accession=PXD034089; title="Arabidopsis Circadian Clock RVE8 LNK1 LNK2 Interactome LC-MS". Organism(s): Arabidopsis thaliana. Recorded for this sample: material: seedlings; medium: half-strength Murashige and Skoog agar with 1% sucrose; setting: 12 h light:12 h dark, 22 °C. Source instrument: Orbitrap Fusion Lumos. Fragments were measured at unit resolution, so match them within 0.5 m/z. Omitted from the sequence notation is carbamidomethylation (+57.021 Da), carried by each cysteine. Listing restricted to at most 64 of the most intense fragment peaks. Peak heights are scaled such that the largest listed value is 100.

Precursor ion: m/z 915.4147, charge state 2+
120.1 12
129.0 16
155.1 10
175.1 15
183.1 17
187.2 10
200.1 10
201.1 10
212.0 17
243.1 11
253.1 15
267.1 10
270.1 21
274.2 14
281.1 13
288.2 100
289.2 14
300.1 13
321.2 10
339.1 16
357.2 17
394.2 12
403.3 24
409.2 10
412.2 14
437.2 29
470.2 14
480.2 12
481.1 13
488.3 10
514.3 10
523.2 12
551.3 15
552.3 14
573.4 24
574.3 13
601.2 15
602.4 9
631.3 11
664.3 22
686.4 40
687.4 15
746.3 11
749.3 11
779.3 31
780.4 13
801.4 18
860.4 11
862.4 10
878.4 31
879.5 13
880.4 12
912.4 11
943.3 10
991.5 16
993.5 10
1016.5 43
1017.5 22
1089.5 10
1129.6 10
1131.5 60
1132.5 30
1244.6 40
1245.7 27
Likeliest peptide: SLS[Phospho]SMLDSQDLGLDIR
ID confidence: favoured
Could also be: S[Phospho]LSSMLDSQDLGLDIR (outside chance); SLSS[Phospho]MLDSQDLGLDIR (outside chance)
Measured neutral mass: 1828.815 Da
Peak labels for the leading candidate:
mz,ion
175.1,y1+
183.1,b2-H2O+
201.1,b2+
270.1,b3-H3PO4+ or y2-H2O+
288.2,y2+
357.2,b4-H3PO4+
403.3,y3+
437.2,b4-H2O+
488.3,b5-H3PO4+
573.4,y5+
601.2,b6-H3PO4+
686.4,y6+
687.4,y6+ 13C
801.4,y7+
912.4,y8-NH3+
1016.5,y9+
1017.5,y9+ 13C
1131.5,y10+
1132.5,y10+ 13C
1244.6,y11+
1245.7,y11+ 13C